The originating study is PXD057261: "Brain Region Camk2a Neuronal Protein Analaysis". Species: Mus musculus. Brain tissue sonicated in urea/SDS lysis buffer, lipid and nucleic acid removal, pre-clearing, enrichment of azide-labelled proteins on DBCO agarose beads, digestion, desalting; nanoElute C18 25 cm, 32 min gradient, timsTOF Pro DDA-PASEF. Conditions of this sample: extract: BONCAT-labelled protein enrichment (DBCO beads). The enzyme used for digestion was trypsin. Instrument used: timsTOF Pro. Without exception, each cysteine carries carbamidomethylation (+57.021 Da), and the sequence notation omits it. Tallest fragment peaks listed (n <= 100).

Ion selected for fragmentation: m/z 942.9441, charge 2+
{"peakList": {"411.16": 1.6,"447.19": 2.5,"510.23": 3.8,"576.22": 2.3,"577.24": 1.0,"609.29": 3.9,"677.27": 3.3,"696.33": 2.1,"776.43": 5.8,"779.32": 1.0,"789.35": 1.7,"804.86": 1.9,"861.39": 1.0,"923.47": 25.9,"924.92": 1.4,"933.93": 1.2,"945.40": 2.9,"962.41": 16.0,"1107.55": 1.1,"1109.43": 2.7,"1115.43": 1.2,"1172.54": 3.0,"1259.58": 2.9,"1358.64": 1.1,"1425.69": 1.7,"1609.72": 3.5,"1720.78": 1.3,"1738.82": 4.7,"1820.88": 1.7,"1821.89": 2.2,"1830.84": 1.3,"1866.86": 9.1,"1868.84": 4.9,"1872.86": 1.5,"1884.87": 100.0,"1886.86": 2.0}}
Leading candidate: IYRTELM(+15.99)PSTTEGDQQ (90%)
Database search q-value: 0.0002; Protein's organism: Mus musculus
Peak annotations: 447.19 y4, 576.22 y5, 677.27 y6, 776.43 b6, 804.86 y14^2, 861.39 b15-NH3^2, 923.47 b7, 933.93 prec-H2O^2, 962.41 y9, 1107.55 b9, 1109.43 y10, 1720.78 b15-H2O, 1738.82 b15, 1884.87 prec